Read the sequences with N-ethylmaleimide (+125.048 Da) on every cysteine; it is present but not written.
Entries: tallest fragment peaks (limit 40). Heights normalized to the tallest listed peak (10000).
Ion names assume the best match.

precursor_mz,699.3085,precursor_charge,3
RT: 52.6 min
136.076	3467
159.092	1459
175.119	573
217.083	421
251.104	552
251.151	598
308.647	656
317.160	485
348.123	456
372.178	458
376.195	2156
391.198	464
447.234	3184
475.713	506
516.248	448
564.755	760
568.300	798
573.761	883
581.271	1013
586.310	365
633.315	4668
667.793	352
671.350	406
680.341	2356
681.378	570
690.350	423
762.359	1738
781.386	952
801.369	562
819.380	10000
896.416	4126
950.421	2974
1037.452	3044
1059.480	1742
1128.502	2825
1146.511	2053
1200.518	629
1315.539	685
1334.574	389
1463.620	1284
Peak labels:
- 136.076: imm. Y
- 159.092: imm. W
- 175.119: y1
- 217.083: DT internal
- 251.104: YS internal
- 251.151: b2
- 308.647: y5-17^2
- 317.160: y5^2
- 376.195: y3
- 391.198: b7^2
- 447.234: y4
- 475.713: y8^2
- 564.755: b10-18^2
- 573.761: b10^2
- 581.271: b5
- 633.315: y5
- 667.793: b12^2
- 680.341: b6
- 762.359: y6
- 781.386: b7
- 801.369: y7-18
- 819.380: y7
- 896.416: b8
- 950.421: y8
- 1037.452: y9
- 1059.480: b9
- 1128.502: b10-18
- 1146.511: b10
- 1200.518: y10
- 1315.539: y11
- 1334.574: b12
- 1463.620: b13
Best match: LHDTNVTDYSMGEWASNR (very high, 99%)
Modified residues: none
Formula: C88H130N26O32S
Calculated mass: 2094.9065 Da
Precursor error: -1.4 ppm
Bond coverage: 13 of 17
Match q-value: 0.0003

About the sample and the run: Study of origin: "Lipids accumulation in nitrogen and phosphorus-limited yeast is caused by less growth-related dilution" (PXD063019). The study's record names Yarrowia lipolytica and Rhodotorula toruloides. Sample conditions: strain: IFO0880; material: cells; method: label-free data-dependent acquisition, Orbitrap Fusion Lumos. Proteolysis: trypsin. MS/MS fragmentation: HCD.